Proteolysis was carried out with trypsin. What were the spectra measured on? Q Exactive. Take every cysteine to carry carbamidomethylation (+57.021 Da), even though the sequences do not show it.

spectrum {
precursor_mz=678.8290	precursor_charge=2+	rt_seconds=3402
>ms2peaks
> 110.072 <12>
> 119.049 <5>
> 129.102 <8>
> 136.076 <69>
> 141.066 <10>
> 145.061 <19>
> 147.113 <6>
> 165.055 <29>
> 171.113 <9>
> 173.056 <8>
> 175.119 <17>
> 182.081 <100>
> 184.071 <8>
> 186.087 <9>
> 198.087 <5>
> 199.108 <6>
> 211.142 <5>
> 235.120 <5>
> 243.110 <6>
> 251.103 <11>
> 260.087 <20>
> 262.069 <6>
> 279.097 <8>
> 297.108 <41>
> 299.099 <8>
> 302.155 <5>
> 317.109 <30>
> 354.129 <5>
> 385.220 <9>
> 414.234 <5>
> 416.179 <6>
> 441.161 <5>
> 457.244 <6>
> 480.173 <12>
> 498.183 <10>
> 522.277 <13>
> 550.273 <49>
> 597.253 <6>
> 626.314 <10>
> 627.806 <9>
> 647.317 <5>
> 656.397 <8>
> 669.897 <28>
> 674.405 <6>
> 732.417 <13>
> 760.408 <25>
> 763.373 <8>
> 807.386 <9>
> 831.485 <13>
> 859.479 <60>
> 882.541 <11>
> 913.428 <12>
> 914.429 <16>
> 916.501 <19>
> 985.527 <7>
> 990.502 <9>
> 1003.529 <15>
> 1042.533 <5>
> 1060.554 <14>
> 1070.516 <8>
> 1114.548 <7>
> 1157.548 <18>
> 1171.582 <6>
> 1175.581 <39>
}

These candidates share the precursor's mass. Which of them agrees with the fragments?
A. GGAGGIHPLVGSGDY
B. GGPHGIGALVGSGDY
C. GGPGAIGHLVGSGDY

Best fit: A
b and y ions matched to peaks: 18 for A, 13 for B and 13 for C.

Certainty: 0.99
Assignments:
  110.072 H immonium
  136.076 Y immonium
  145.061 internal GS
  171.113 internal GI
  173.056 internal GD
  182.081 y_1
  186.087 b_3
  211.142 internal PL
  235.120 internal HP
  243.110 b_4
  260.087 internal SGD
  279.097 y_2-H2O
  297.108 y_2
  317.109 internal GSGD
  354.129 y_3
  441.161 y_4
  480.173 y_5-H2O
  498.183 y_5
  522.277 a_7
  550.273 b_7
  597.253 y_6
  732.417 a_9
  760.408 b_9
  807.386 y_8
  831.485 a_10
  859.479 b_10
  916.501 b_11
  985.527 b_12-H2O
  1003.529 b_12
  1042.533 b_13-H2O
  1060.554 b_13
  1114.548 y_11
  1171.582 y_12
  1175.581 b_14